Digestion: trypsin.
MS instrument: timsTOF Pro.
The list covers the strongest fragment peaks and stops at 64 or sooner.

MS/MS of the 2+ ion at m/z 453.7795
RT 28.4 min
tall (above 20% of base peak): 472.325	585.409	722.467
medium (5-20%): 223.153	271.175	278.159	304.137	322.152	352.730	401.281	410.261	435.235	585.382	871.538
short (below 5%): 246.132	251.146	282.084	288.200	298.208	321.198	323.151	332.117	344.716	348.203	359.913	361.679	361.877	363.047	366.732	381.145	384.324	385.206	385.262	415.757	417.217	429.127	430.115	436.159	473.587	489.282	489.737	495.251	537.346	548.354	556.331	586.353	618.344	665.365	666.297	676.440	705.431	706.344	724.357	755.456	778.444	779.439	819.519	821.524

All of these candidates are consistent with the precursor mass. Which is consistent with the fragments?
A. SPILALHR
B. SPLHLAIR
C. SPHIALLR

C = SPHIALLR.

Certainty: secure
Peak assignments:
| m/z | ion |
|---|---|
| 722.467 | y6 |
| 585.409 | y5 |
| 472.325 | y4 |
| 304.137 | b3-H2O |
| 271.175 | y2-NH3 |
| 322.152 | b3 |
| 435.235 | b4 |
| 410.261 | y7++ |
| 348.203 | int(PHI) |
| 819.519 | y7 |
| 288.200 | y2 |